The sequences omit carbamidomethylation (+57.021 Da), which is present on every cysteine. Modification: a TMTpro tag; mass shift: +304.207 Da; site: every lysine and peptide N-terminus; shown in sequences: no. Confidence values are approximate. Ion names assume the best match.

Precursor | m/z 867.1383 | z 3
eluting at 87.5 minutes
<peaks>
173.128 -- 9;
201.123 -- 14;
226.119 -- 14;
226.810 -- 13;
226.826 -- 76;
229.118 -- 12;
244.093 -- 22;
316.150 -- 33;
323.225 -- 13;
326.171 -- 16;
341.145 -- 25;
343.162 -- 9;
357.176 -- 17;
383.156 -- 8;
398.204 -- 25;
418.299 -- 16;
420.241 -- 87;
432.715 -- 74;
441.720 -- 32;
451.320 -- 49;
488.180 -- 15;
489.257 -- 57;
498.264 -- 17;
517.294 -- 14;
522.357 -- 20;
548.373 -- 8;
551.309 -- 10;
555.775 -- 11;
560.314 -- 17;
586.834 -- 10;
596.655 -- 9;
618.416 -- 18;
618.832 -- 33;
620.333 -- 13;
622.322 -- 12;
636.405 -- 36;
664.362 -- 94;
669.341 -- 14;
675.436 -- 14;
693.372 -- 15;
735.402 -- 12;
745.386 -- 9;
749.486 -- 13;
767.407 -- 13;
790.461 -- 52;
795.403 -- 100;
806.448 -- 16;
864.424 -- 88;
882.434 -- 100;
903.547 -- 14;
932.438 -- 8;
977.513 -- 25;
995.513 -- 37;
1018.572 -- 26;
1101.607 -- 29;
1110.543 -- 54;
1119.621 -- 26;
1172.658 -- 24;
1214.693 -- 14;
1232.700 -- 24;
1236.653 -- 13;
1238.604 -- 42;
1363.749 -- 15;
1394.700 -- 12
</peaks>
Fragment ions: 341.145 (int(PQD)), 418.299 (b(1)), 451.320 (y(1)), 488.180 (int(PQDM(ox))), 522.357 (y(2)), 586.834 (y(8)-64^2+), 618.416 (b(3)), 618.832 (y(8)^2+), 636.405 (y(3)), 675.436 (b(4)), 749.486 (y(4)), 790.461 (b(5)), 903.547 (b(6)), 1018.572 (b(7)), 1101.607 (b(8)-18), 1119.621 (b(8)), 1172.658 (y(8)-64), 1214.693 (b(9)-18), 1232.700 (b(9)), 1236.653 (y(8)), 1363.749 (b(10))
Best candidate: LSLGDLDTLMPQDM(ox)INAK - fairly confident, 95%
Molecular formula: C100[13C]14H193N23[15N]4O36S2; Calculated monoisotopic mass: 2598.3894 Da; Mass error: +1.4 ppm; Matched intensity: 27%; Bonds covered: 13 of 17; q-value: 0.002

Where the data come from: Cleavage enzyme: trypsin. What were the spectra measured on? Orbitrap Fusion Lumos.